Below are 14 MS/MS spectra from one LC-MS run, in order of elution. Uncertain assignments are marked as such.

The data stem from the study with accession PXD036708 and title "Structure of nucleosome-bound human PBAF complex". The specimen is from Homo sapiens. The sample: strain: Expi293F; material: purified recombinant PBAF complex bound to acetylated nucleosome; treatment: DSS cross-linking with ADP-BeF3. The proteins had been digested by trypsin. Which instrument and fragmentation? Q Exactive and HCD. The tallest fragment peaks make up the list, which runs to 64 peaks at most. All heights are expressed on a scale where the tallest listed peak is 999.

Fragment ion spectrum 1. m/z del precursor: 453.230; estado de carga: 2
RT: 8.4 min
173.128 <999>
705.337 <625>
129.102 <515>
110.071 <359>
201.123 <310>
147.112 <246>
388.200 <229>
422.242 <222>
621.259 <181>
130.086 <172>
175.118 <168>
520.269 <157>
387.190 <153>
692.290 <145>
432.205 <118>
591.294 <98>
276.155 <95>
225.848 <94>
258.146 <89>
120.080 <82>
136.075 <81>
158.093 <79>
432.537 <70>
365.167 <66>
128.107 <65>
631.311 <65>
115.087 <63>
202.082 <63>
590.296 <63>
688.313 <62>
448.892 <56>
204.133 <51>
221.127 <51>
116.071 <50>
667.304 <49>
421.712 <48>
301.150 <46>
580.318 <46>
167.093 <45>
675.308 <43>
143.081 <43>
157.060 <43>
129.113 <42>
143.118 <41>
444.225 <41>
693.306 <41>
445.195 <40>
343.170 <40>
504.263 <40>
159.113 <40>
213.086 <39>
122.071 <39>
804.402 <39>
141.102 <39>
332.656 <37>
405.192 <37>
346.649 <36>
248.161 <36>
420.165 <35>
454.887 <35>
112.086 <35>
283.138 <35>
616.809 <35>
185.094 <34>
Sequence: TVNSVEEK, probability 99%
Chemical formula: C37H64N10O16
Observed mass: 904.445 Da
Peak identities: 147.112 is y1, 276.155 is y2, 405.192 is y3, 504.263 is y4, 591.294 is y5, 705.337 is y6, 804.402 is y7, 201.123 is b2, 129.102 is y1-H2O, 130.086 is y1-NH3, 258.146 is y2-H2O, 387.190 is y3-H2O, 688.313 is y6-NH3, 173.128 is a2, 444.225 is precursor-H2O²⁺, 202.082 is int NS, 283.138 is int VNS-H2O, 301.150 is int VNS

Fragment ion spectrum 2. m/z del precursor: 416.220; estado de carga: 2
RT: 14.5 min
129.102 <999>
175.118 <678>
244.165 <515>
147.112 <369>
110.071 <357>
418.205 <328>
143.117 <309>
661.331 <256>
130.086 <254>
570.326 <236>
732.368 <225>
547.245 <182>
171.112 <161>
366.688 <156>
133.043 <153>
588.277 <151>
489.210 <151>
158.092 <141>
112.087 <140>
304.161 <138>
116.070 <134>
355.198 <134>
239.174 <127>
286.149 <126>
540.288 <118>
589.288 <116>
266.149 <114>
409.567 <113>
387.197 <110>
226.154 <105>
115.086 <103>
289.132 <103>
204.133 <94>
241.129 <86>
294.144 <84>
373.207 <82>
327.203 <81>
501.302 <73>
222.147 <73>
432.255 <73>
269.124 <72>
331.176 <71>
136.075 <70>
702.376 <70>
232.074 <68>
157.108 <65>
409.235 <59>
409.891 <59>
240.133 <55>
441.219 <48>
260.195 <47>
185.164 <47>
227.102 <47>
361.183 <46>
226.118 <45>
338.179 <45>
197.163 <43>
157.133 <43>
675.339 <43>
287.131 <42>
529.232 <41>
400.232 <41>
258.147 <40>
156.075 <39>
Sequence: VAC[Carbamidomethyl]KEPK, probability 99%
Chemical formula: C35H62N10O11S
Species: Homo sapiens
Observed mass: 830.425 Da
Peak identities: 147.112 is y1, 244.165 is y2, 373.207 is y3, 501.302 is y4, 661.331 is y5, 732.368 is y6, 366.688 is y6²⁺, 171.112 is b2, 588.277 is b5, 129.102 is y1-H2O, 130.086 is y1-NH3, 226.154 is y2-H2O, 355.198 is y3-H2O, 143.117 is a2, 489.210 is int AC[Carbamidomethyl]KE, 133.043 is immonium C(cam)

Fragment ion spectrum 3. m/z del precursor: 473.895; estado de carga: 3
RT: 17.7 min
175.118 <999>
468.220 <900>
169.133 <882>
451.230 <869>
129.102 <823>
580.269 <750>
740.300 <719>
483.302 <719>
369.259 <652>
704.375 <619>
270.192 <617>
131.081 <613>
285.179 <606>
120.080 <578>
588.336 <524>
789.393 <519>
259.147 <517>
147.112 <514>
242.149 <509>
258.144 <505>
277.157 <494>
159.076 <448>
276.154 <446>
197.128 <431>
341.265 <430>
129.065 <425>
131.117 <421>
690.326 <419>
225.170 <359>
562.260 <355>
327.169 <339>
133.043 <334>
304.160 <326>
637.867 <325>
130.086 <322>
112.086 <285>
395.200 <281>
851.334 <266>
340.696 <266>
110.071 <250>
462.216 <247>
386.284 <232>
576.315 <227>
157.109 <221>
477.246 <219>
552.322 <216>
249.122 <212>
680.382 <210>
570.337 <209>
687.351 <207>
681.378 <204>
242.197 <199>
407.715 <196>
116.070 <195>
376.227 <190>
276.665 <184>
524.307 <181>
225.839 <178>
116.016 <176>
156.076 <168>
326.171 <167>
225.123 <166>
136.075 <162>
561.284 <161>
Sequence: RLVNS[Dehydrated]QC[Carbamidomethyl]EFER, probability 90%
Chemical formula: C59H94N20O19S
Species: Homo sapiens
Observed mass: 1418.663 Da
Peak identities: 175.118 is y1, 304.160 is y2, 451.230 is y3, 580.269 is y4, 740.300 is y5, 270.192 is b2, 369.259 is b3, 483.302 is b4, 552.322 is b5, 276.665 is b5²⁺, 680.382 is b6, 340.696 is b6²⁺, 157.109 is y1-H2O, 562.260 is y4-H2O, 851.334 is y6-NH3, 242.197 is a2, 341.265 is a3, 468.220 is precursor-NH3³⁺, 112.086 is immonium R-NH3, 120.080 is immonium F, 133.043 is immonium C(cam)

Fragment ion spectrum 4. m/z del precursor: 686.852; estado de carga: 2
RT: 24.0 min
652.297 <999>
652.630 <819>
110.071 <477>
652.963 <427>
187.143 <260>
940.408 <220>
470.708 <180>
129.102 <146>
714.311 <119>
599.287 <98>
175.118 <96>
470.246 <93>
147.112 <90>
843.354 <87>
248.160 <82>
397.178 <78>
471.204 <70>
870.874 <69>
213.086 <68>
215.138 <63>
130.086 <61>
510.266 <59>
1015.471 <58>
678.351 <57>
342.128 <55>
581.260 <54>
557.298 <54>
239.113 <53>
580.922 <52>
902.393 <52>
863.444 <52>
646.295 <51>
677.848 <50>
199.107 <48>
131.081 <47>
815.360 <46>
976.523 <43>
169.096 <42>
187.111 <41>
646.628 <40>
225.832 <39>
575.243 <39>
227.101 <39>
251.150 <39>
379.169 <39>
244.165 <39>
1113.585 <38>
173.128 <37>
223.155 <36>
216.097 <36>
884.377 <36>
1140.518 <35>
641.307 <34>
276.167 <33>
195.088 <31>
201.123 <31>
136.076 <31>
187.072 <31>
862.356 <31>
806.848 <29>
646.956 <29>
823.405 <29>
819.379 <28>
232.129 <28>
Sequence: [Carbamidomethyl]-TTHLMFHTVTK, probability 35%
Observed mass: 1371.689 Da
Peak identities: 147.112 is y1, 248.160 is y2, 863.444 is y7, 976.523 is y8, 1113.585 is y9, 557.298 is y9²⁺, 397.178 is b3, 510.266 is b4, 641.307 is b5, 129.102 is y1-H2O, 130.086 is y1-NH3, 379.169 is b3-H2O, 131.081 is a1, 232.129 is a2, 677.848 is precursor-H2O²⁺, 110.071 is immonium H, 678.351 is precursor-H2O²⁺ M+1

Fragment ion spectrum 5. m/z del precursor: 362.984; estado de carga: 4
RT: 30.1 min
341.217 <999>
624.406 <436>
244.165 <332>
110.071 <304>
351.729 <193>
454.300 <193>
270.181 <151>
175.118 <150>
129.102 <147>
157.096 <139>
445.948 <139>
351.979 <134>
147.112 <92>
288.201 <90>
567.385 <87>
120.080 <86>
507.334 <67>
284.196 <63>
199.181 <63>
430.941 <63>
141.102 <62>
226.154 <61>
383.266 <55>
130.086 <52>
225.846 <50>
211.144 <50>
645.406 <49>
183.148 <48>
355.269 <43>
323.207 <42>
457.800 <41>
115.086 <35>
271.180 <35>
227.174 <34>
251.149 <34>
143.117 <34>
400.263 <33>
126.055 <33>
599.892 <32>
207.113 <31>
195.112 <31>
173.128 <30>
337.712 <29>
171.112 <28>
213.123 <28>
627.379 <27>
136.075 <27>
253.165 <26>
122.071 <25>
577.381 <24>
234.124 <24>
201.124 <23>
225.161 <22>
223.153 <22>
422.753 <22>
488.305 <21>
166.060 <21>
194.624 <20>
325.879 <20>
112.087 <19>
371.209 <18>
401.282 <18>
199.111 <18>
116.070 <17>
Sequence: LHK[Carbamidomethyl]VLRPFLLR, probability 85%
Chemical formula: C69H117N21O13
Observed mass: 1447.907 Da
Peak identities: 175.118 is y1, 288.201 is y2, 401.282 is y3, 645.406 is y5, 323.207 is y5²⁺, 457.800 is y7²⁺, 507.334 is y8²⁺, 599.892 is y9²⁺, 400.263 is y9³⁺, 445.948 is y10³⁺, 251.149 is b2, 223.153 is a2, 110.071 is immonium H, 112.087 is immonium R-NH3, 120.080 is immonium F

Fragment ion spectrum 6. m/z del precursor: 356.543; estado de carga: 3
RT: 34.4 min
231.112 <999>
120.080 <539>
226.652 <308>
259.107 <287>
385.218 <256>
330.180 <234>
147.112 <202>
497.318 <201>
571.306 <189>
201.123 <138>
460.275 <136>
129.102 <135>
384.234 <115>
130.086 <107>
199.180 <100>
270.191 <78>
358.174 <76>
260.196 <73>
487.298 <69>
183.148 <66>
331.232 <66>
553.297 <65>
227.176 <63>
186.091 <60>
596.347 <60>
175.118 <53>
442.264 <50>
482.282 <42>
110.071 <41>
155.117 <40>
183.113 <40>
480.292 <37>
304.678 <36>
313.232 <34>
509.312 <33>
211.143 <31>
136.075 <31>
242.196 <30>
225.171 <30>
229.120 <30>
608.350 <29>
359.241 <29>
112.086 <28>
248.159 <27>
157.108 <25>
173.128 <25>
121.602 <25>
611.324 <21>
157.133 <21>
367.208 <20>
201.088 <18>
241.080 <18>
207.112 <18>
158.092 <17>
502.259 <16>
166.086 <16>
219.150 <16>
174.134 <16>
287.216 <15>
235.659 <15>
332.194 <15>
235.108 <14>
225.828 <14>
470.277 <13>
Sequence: RLD[Dehydrated]IQEALK, probability 65%
Observed mass: 1066.607 Da
Peak identities: 147.112 is y1, 260.196 is y2, 331.232 is y3, 460.275 is y4, 270.191 is b2, 367.208 is b3, 480.292 is b4, 608.350 is b5, 304.678 is b5²⁺, 129.102 is y1-H2O, 130.086 is y1-NH3, 442.264 is y4-H2O, 571.306 is y5-NH3, 242.196 is a2, 112.086 is immonium R-NH3

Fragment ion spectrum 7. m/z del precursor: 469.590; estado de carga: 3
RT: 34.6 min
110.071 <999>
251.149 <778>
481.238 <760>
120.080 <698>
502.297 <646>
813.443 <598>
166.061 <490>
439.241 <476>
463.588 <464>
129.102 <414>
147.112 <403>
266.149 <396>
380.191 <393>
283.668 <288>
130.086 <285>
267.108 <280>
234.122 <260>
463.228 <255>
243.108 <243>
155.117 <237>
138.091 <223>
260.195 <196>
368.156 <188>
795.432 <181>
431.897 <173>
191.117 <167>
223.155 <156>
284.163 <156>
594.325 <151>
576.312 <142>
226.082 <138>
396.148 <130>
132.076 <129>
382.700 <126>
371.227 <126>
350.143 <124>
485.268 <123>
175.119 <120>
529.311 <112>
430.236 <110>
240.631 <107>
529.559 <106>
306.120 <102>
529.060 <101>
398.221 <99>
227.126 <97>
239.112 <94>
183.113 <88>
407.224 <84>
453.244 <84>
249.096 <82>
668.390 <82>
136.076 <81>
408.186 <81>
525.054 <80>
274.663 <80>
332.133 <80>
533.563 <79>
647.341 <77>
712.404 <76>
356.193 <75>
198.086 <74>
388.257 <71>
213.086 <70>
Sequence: IHETIES[Dehydrated]INQLK, probability 55% or IHETIE[Dehydrated]SINQLK, probability 30%
These differ only in where the modification sits.
Observed mass: 1405.748 Da
Peak identities (best match): 147.112 is y1, 260.195 is y2, 388.257 is y3, 502.297 is y4, 813.443 is y7, 407.224 is y7²⁺, 647.341 is y11²⁺, 431.897 is y11³⁺, 251.149 is b2, 380.191 is b3, 481.238 is b4, 594.325 is b5, 129.102 is y1-H2O, 130.086 is y1-NH3, 371.227 is y3-NH3, 485.268 is y4-NH3, 795.432 is y7-H2O, 398.221 is y7-H2O²⁺, 463.228 is b4-H2O, 576.312 is b5-H2O, 223.155 is a2, 453.244 is a4, 463.588 is precursor-H2O³⁺, 155.117 is int S[Dehydrated]I-CO, 183.113 is int S[Dehydrated]I, 239.112 is int HE-CO, 243.108 is int NQ, 249.096 is int HE-H2O, 267.108 is int HE, 350.143 is int HET-H2O, 356.193 is int INQ, 368.156 is int HET, 110.071 is immonium H

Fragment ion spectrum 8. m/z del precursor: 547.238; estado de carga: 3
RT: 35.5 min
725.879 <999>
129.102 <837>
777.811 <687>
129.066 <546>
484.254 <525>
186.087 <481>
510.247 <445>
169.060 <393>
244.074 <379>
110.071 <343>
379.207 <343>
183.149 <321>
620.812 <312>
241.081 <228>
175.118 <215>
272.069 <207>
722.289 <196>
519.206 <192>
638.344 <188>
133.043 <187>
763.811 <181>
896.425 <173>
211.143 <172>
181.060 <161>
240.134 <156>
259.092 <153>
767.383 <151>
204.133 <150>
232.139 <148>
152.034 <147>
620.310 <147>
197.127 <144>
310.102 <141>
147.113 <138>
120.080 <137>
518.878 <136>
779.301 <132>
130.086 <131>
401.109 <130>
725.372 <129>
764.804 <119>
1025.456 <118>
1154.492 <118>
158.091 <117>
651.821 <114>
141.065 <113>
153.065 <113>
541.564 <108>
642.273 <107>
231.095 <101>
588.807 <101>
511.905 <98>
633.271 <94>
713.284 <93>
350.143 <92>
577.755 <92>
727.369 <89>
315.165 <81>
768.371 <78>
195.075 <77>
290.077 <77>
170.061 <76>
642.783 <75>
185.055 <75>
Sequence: LT[Dehydrated]C[Carbamidomethyl]EEEEEKMFGR, probability 75% or LTC[Carbamidomethyl]E[Dehydrated]EEEEKMFGR, probability 10%
These differ only in where the modification sits.
Species: Homo sapiens
Observed mass: 1638.692 Da
Peak identities (best match): 175.118 is y1, 232.139 is y2, 379.207 is y3, 510.247 is y4, 638.344 is y5, 767.383 is y6, 896.425 is y7, 1025.456 is y8, 1154.492 is y9, 577.755 is y9²⁺, 642.273 is y10²⁺, 722.289 is y11²⁺, 763.811 is y12²⁺, 197.127 is b2, 158.091 is y1-NH3, 633.271 is y10-H2O²⁺, 713.284 is y11-H2O²⁺, 541.564 is precursor-NH3³⁺, 120.080 is immonium F, 133.043 is immonium C(cam)

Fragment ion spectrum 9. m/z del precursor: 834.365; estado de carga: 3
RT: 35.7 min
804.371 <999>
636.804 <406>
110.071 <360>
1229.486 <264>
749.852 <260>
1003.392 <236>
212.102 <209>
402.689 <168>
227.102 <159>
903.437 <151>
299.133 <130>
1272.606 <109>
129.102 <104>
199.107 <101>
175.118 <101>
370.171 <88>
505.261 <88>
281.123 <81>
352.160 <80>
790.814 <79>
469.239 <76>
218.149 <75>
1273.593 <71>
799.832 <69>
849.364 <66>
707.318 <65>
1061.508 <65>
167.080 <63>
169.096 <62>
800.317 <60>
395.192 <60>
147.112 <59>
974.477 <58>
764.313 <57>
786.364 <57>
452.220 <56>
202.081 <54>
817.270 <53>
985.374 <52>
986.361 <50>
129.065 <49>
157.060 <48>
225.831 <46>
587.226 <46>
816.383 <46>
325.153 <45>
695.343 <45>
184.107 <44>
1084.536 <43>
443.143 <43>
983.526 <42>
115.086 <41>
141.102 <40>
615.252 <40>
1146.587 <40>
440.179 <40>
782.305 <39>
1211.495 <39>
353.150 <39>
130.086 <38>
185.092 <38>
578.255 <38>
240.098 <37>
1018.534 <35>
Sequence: QEN[Deamidated]SSNSSPAPEPNSAVPSDGTEAK, probability 65% or QENSSN[Deamidated]SSPAPEPNSAVPSDGTEAK, probability 25%
These differ only in where the modification sits.
Species: Homo sapiens
Observed mass: 2500.073 Da
Peak identities (best match): 147.112 is y1, 218.149 is y2, 505.261 is y5, 707.318 is y7, 804.371 is y8, 402.689 is y8²⁺, 903.437 is y9, 452.220 is y9²⁺, 974.477 is y10, 1061.508 is y11, 1272.606 is y13, 636.804 is y13²⁺, 749.852 is y15²⁺, 1003.392 is b10, 1229.486 is b12, 129.102 is y1-H2O, 130.086 is y1-NH3, 786.364 is y8-H2O, 240.098 is b2-H2O, 443.143 is b4-NH3, 985.374 is b10-H2O, 986.361 is b10-NH3, 141.102 is int PA-CO, 167.080 is int SP-H2O, 169.096 is int PA, 184.107 is int PN-CO, 185.092 is int SP, 199.107 is int PE-CO, 202.081 is int SN, 212.102 is int PN, 227.102 is int PE, 281.123 is int PNS-H2O, 299.133 is int PNS, 370.171 is int PNSA, 395.192 is int PAPE, 469.239 is int PNSAV, 587.226 is int PSDGTE

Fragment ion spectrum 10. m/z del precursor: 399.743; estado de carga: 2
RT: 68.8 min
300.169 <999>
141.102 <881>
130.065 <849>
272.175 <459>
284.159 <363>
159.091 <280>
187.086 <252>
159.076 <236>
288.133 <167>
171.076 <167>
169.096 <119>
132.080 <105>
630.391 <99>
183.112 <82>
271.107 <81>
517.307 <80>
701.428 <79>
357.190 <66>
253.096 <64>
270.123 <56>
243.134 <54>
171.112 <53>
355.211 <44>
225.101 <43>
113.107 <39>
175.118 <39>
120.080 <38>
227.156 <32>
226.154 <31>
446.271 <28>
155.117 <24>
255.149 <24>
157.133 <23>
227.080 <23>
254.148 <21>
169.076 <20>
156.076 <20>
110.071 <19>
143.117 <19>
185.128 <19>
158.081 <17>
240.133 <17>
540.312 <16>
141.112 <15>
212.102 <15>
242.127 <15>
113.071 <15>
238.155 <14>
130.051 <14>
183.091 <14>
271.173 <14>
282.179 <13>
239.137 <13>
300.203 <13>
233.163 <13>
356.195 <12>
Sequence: PAIASAIR, probability 70%
Observed mass: 797.471 Da
Peak identities: 175.118 is y1, 446.271 is y4, 517.307 is y5, 630.391 is y6, 701.428 is y7, 169.096 is b2, 282.179 is b3, 271.173 is y2-NH3, 141.102 is a2

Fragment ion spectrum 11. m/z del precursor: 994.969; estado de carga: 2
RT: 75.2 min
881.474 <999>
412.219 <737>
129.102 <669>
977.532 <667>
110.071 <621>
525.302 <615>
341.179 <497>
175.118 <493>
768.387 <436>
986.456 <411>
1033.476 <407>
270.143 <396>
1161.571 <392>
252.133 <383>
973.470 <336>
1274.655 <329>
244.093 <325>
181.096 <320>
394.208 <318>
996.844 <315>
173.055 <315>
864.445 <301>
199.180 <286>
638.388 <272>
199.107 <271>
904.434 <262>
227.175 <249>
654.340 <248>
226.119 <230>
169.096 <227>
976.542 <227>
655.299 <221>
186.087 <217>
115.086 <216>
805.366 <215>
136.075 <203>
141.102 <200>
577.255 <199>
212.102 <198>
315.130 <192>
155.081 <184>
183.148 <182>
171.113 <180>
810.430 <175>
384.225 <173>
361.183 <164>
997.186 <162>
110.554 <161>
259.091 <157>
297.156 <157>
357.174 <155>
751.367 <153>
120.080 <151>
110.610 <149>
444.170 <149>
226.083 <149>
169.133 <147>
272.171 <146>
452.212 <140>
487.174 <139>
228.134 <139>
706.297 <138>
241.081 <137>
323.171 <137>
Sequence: [Carbamyl]-EGQEEVLKEVVESEGER, probability 65%
Observed mass: 1987.923 Da
Peak identities: 175.118 is y1, 361.183 is y3, 577.255 is y5, 706.297 is y6, 805.366 is y7, 904.434 is y8, 1033.476 is y9, 1161.571 is y10, 1274.655 is y11, 173.055 is b1, 487.174 is b4, 986.456 is precursor-NH3²⁺

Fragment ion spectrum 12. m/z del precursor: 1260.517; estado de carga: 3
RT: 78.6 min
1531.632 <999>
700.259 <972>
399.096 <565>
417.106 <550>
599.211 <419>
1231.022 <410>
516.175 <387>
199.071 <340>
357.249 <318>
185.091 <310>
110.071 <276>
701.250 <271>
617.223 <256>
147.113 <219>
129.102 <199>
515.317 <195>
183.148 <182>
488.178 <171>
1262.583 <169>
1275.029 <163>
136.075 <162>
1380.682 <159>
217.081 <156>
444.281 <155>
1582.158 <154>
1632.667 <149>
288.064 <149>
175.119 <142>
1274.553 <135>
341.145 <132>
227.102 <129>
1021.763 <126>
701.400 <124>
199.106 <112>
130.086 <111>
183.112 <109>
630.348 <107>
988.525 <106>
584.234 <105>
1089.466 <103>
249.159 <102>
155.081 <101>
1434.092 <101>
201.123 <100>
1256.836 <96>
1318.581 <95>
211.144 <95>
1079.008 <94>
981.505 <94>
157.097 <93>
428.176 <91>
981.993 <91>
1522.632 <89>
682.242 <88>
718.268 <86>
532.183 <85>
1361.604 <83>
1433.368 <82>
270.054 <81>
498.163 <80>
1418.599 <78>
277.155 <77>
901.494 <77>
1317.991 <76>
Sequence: C[Pyro-carbamidomethyl]GSEVTTPENSSSPGMMDMHDDNSNQSSIADASPIK, probability 40%
Observed mass: 3778.529 Da
Peak identities: 147.113 is y1, 357.249 is y3, 444.281 is y4, 515.317 is y5, 630.348 is y6, 901.494 is y9, 988.525 is y10, 1231.022 is y23²⁺, 1274.553 is y24²⁺, 1418.599 is y27²⁺, 1531.632 is y29²⁺, 1582.158 is y30²⁺, 1632.667 is y31²⁺, 288.064 is b3, 417.106 is b4, 516.175 is b5, 617.223 is b6, 718.268 is b7, 129.102 is y1-H2O, 130.086 is y1-NH3, 249.159 is y5-H2O²⁺, 1522.632 is y29-H2O²⁺, 270.054 is b3-H2O, 399.096 is b4-H2O, 498.163 is b5-H2O, 599.211 is b6-H2O, 700.259 is b7-H2O, 488.178 is a5, 155.081 is int PG, 157.097 is int SP-CO, 183.112 is int VT-H2O, 183.148 is int PI-CO, 185.091 is int SP, 199.071 is int SE-H2O, 199.106 is int TP, 201.123 is int VT, 211.144 is int PI, 217.081 is int SE, 227.102 is int PE, 341.145 is int PEN, 428.176 is int PENS, 110.071 is immonium H

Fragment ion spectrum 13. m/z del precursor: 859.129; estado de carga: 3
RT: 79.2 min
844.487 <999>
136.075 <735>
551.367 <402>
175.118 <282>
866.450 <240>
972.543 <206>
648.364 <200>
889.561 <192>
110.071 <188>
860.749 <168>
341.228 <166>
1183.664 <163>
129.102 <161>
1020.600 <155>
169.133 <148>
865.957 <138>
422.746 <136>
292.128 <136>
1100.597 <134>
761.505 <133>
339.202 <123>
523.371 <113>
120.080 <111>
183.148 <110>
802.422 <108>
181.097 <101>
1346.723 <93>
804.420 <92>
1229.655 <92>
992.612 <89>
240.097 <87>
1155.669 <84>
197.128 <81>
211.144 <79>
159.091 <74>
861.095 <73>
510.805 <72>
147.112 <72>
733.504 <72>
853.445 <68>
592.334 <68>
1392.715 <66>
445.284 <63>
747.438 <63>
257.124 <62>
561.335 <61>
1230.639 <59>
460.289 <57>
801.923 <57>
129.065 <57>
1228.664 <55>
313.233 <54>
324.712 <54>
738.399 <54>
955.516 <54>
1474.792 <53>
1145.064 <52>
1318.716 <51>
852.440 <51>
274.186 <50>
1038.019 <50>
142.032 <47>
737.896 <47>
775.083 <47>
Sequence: RAIPLPIQMYYQQQPVSTSVVR selected as M+1, probability 90%
Chemical formula: C116H188N32O32S
Species: Homo sapiens
Observed mass: 2574.365 Da (M+1 peak)
Peak identities: 175.118 is y1, 274.186 is y2, 460.289 is y4, 561.335 is y5, 648.364 is y6, 747.438 is y7, 844.487 is y8, 422.746 is y8²⁺, 972.543 is y9, 1100.597 is y10, 1228.664 is y11, 341.228 is b3, 551.367 is b5, 324.712 is b6²⁺, 761.505 is b7, 889.561 is b8, 445.284 is b8²⁺, 1020.600 is b9, 510.805 is b9²⁺, 1183.664 is b10, 592.334 is b10²⁺, 1346.723 is b11, 1474.792 is b12, 737.896 is b12²⁺, 801.923 is b13²⁺, 865.957 is b14²⁺, 955.516 is y9-NH3, 313.233 is a3, 523.371 is a5, 733.504 is a7, 992.612 is a9, 1155.669 is a10, 169.133 is int PV-CO, 183.148 is int IP-CO, 197.128 is int PV, 211.144 is int IP, 257.124 is int QQ, 292.128 is int YQ, 339.202 is int PIQ, 136.075 is immonium Y, 738.399 is b12²⁺ M+1, 802.422 is b13²⁺ M+1

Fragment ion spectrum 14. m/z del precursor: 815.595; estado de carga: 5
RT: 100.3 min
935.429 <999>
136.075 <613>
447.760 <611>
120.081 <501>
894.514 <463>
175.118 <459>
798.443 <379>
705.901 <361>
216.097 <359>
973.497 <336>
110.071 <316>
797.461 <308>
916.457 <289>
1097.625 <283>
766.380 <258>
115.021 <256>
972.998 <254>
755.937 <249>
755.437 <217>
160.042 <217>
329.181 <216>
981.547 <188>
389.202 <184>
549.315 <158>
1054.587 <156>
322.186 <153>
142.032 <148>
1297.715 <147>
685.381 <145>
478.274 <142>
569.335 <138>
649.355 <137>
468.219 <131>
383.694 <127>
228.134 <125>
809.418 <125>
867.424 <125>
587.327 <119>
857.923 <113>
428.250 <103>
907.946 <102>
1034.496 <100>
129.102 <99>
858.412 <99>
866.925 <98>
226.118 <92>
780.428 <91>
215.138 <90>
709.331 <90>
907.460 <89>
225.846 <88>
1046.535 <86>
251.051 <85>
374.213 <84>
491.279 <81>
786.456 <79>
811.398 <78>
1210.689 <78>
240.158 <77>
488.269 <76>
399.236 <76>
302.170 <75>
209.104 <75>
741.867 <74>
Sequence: [Carbamyl]-ALIHAPPQRPQDDYSVLFEDTSYADGYSPPLNVAQR, probability 40%
Observed mass: 4072.939 Da
Peak identities: 175.118 is y1, 374.213 is y3, 587.327 is y5, 797.461 is y7, 399.236 is y7²⁺, 894.514 is y8, 447.760 is y8²⁺, 981.547 is y9, 491.279 is y9²⁺, 228.134 is b2, 478.274 is b4, 549.315 is b5, 741.867 is b13²⁺, 866.925 is b15²⁺, 916.457 is b16²⁺, 972.998 is b17²⁺, 1046.535 is b18²⁺, 780.428 is y7-NH3, 857.923 is b15-H2O²⁺, 858.412 is b15-NH3²⁺, 907.460 is b16-H2O²⁺, 907.946 is b16-NH3²⁺, 209.104 is int HA, 226.118 is int PQ, 322.186 is int IHA, 110.071 is immonium H, 120.081 is immonium F, 136.075 is immonium Y, 867.424 is b15²⁺ M+1, 973.497 is b17²⁺ M+1